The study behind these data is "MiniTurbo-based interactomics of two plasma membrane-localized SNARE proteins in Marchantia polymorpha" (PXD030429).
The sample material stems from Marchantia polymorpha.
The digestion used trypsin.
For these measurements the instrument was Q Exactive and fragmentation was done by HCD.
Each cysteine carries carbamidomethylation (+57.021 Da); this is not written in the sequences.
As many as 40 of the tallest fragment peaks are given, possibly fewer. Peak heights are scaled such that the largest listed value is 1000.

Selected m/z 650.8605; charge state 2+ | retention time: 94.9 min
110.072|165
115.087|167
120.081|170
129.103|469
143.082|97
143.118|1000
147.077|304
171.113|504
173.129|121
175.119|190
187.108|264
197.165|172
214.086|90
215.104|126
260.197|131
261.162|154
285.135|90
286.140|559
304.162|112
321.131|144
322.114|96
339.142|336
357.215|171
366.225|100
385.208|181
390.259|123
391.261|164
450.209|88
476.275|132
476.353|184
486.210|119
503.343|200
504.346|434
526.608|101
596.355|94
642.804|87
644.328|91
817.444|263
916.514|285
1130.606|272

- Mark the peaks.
  260.20 y2 +KL, 476.28 y4 +SE, 817.44 y7 +NNL, 916.51 y8 +V, 1130.61 y10 +DV, 171.11 b2 +AV, 286.14 b3 +D, 385.21 b4 +V, 143.12 a2, 357.22 a4

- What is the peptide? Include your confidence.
  AVDVVNNLSEKL (almost certain, 99%)